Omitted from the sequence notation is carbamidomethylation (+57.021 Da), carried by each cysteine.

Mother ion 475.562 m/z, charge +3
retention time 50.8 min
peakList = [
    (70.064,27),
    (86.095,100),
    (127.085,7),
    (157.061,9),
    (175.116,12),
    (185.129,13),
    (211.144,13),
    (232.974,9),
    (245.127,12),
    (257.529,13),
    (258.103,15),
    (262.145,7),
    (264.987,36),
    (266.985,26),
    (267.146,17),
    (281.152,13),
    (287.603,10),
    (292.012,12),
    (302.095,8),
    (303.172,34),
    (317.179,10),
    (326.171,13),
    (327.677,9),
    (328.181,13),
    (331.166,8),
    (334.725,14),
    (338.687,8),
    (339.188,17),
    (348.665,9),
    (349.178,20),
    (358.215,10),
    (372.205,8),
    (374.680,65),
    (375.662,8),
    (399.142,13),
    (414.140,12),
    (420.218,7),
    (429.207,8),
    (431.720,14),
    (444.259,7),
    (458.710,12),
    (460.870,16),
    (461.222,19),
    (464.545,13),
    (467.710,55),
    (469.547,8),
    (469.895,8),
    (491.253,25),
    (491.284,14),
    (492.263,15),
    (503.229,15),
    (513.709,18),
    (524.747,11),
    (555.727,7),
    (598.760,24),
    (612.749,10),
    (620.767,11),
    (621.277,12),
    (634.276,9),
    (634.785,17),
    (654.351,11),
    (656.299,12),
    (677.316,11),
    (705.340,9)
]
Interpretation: LALTPVDADAASSR, carrying a calcium ion in place of two protons (+37.947 Da) at an undetermined site (90%)
Precursor neutral mass: 1423.664 Da
Peak identities: imm L/I = 86.10, imm P = 70.06, y5 = 491.25, y3 = 349.18, y10^2 = 513.71, b2 = 185.13, y1 = 175.12, y2-17 = 245.13, y13^2 = 656.30, y12^2 = 620.77, y7 = 677.32, parent-18^3 = 469.55, y3-18 = 331.17, y4 = 420.22, y2 = 262.15, y11-17^2 = 555.73

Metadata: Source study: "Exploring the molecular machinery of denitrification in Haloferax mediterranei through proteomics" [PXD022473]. The sample under study is from Haloferax mediterranei ATCC 33500. Sample conditions: strain: R-4 (ATCC 33500); material: membrane fraction (detergent micelles); genotype: wild type; treatment: anaerobic with 50 mM nitrate (denitrifying); time: 6 days anaerobic incubation; medium: 20% salt water with 0.5% yeast extract; extract: Triton X-100 solubilised membrane proteins; method: reversed-phase peptide LC, positive ESI QTOF, Auto MS/MS. Enzymatic digestion was performed using trypsin. Peptide fragmentation: CID.